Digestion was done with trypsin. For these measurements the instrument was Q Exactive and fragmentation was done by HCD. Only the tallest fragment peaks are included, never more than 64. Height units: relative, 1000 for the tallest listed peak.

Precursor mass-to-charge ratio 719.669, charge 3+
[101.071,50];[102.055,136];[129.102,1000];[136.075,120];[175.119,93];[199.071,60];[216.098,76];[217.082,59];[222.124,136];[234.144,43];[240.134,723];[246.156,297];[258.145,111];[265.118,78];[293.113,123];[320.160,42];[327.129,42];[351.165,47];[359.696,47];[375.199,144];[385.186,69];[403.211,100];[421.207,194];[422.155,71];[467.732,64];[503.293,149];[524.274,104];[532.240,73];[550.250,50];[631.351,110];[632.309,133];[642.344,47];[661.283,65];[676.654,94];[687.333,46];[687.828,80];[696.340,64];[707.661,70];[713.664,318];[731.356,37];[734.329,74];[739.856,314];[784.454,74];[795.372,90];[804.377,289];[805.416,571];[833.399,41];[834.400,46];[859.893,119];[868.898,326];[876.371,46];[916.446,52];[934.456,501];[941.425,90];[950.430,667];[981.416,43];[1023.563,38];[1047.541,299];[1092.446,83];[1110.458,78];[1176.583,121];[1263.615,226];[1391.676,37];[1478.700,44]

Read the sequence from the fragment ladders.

With a charge of 3+, the precursor at m/z 719.669 amounts to 2155.985 Da as a neutral molecule.

Reading from the C-terminal end, the y series starts at water plus a proton (19.018):
y1 175.119: +156.101 = R
y2 246.156: +71.037 = A
y3 375.199: +129.043 = E
y4 503.293: +128.094 = K
y5 631.351: +128.058 = Q
y7 805.416: +174.065 = a gap consistent with S + S
y8 934.456: +129.040 = E
y9 1047.541: +113.085 = L/I
y10 1176.583: +129.042 = E
y11 1263.615: +87.032 = S
y12 1391.676: +128.061 = Q
y13 1478.700: +87.024 = S
From: last y ion; to: whole peptide (MH+); difference: 678.29 = residues not identified by this step

b ladder (N-terminus first), start = proton (1.007):
b2 258.145: +257.138 = a gap that may be E + K, or R + T (this step gives no order)
b3 421.207: +163.062 = Y
b4 550.250: +129.043 = E
b ion 981.416: +431.166 = residues not identified by this step
b ion 1110.458: +129.042 = E

Across the two ladders, b 550.250 to the complement of y 1478.700: 129.05 = E

Reading, N- to C-terminus: {257.138}YEESQSELE{174.065}QKEAR (unresolved stretches are given as masses). L is written for L/I.

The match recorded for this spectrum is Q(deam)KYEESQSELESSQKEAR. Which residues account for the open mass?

257.138 Da is Q(deam)K, whose residues add up to 257.138.
174.065 Da is SS, whose residues add up to 174.064.
Calculated mass 2155.987 Da; observed 2155.985 Da.

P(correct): 99%
Marked peaks:
- b2-H2O, 240.134
- y16^2, 950.430
- y7, 805.416
- y8, 934.456
- y15^2, 868.898
- precursor-H2O^3, 713.664
- y13^2, 739.856
- y9, 1047.541
- y2, 246.156
- y14^2, 804.377
- y11, 1263.615
- b3, 421.207
- y4, 503.293
- y3, 375.199
- a1, 102.055
- y11^2, 632.309
- YE internal, 293.113
- y10, 1176.583
- Y immonium, 136.075
- y15-H2O^2, 859.893
- b2, 258.145
- y5, 631.351
- y9^2, 524.274
- y7^2, 403.211
- y17^3, 676.654
- y1, 175.119
- y14-H2O^2, 795.372
- y16-H2O^2, 941.425
- b9-H2O, 1092.446
- y12-NH3^2, 687.828
- YE-CO internal, 265.118
- b9, 1110.458
- SQ internal, 216.098
- b4-H2O, 532.240
- YEE internal, 422.155
- b5-H2O, 661.283
- y8^2, 467.732
- y12^2, 696.340
- ES-H2O internal, 199.071
- ES internal, 217.082
- y8-H2O, 916.446
- Q immonium, 101.071
- b4, 550.250
- y6^2, 359.696
- y12-H2O^2, 687.333
- b7-H2O, 876.371
- y13, 1478.700
- b8, 981.416
- y12, 1391.676